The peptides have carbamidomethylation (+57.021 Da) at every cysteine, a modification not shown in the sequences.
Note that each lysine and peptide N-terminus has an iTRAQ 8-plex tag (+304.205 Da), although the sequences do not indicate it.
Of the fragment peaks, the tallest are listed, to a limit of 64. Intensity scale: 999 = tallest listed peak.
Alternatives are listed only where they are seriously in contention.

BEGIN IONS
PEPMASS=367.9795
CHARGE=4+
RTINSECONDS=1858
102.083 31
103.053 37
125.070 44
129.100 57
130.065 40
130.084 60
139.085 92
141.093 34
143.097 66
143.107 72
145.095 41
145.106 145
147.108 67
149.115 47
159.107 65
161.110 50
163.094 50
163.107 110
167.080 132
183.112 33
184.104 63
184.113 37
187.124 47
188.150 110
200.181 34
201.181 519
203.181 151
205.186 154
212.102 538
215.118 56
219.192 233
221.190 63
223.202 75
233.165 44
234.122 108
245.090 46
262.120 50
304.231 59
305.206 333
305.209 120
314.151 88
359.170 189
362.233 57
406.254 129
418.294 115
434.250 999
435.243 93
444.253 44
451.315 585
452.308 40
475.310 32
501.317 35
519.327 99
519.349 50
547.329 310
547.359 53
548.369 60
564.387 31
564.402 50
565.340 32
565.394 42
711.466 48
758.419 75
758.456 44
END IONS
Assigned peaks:
| m/z | ion |
|---|---|
| 451.315 | y1 |
| 564.402 | y2 |
| 711.466 | y3 |
| 434.250 | b1 |
| 547.329 | b2 |
| 758.419 | b4 |
| 406.254 | a1 |
| 519.349 | a2 |
| 359.170 | internal PNF |
| 305.209 | whole tag |
Ranking:
#1 ELPNFLK (confidence 98%)
Mods: only the fixed ones
Bonds covered: 5 of 6
Source protein: Protein S100-A9 (A0ABI7X6K8)

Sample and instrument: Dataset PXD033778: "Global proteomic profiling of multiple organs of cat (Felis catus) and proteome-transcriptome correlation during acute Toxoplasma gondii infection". The sample was prepared from Felis catus. The sample was digested using trypsin. Run on TripleTOF 5600.